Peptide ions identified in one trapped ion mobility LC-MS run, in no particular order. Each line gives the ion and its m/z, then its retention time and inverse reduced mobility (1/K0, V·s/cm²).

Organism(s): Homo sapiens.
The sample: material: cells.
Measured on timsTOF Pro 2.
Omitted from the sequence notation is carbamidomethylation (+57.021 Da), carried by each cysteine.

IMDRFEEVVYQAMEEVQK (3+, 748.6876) RT 108.1 min; 1/K0 = 0.954
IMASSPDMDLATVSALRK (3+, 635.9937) RT 80.4 min; 1/K0 = 0.907
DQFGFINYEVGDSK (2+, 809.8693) RT 91.4 min; 1/K0 = 1.010
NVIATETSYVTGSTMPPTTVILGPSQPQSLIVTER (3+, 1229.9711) RT 105.1 min; 1/K0 = 1.146
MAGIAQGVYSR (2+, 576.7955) RT 53.2 min; 1/K0 = 0.874
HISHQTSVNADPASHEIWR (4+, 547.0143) RT 48.5 min; 1/K0 = 0.853
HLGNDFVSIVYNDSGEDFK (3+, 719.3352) RT 92.7 min; 1/K0 = 0.876
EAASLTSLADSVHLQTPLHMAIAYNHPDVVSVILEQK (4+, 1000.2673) RT 107.7 min; 1/K0 = 1.073
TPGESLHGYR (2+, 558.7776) RT 34.9 min; 1/K0 = 0.861
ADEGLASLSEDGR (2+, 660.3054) RT 56.1 min; 1/K0 = 0.916
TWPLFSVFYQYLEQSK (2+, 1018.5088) RT 118.4 min; 1/K0 = 1.155
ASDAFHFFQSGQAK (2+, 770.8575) RT 66.6 min; 1/K0 = 1.026
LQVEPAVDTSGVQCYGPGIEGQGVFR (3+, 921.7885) RT 93.1 min; 1/K0 = 0.981
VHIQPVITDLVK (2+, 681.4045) RT 76.1 min; 1/K0 = 0.980
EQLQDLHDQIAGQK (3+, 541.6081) RT 53.6 min; 1/K0 = 0.777
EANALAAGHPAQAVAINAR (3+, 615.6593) RT 54.2 min; 1/K0 = 0.896
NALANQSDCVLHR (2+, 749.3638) RT 45.0 min; 1/K0 = 1.002
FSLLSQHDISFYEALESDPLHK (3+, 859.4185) RT 100.9 min; 1/K0 = 1.060
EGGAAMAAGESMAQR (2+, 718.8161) RT 47.5 min; 1/K0 = 0.961
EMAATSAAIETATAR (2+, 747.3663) RT 59.5 min; 1/K0 = 0.974
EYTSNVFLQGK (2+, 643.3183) RT 62.6 min; 1/K0 = 0.919
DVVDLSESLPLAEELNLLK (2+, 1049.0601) RT 115.1 min; 1/K0 = 1.199
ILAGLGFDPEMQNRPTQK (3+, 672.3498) RT 77.3 min; 1/K0 = 0.888
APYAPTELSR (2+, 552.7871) RT 48.0 min; 1/K0 = 0.851
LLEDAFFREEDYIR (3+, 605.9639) RT 94.1 min; 1/K0 = 0.819
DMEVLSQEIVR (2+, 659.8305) RT 82.5 min; 1/K0 = 0.930
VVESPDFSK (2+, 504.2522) RT 44.1 min; 1/K0 = 0.802